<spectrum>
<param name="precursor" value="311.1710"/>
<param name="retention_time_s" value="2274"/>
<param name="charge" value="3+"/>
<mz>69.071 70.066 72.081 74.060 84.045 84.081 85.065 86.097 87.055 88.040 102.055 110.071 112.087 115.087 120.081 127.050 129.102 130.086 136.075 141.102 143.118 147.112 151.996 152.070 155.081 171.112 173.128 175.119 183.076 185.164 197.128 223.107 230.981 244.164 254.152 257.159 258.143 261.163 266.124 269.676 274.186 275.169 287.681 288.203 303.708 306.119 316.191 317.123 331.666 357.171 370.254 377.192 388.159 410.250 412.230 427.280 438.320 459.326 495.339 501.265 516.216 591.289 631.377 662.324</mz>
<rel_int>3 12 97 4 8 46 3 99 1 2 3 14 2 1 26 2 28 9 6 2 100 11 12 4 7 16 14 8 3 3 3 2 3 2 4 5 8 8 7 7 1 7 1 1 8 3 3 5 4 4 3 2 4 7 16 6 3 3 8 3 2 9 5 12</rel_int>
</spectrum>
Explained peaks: no ion series assigned
Peptide call: unknown
Measured neutral mass: 930.491 Da

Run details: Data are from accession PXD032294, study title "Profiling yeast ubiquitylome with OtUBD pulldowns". Organism of origin: Saccharomyces cerevisiae. Sample conditions: material: whole cell lysate, affinity pulldown eluate; medium: YPD; time: mid-exponential phase. The peptides result from digestion with trypsin. What were the spectra measured on? Q Exactive.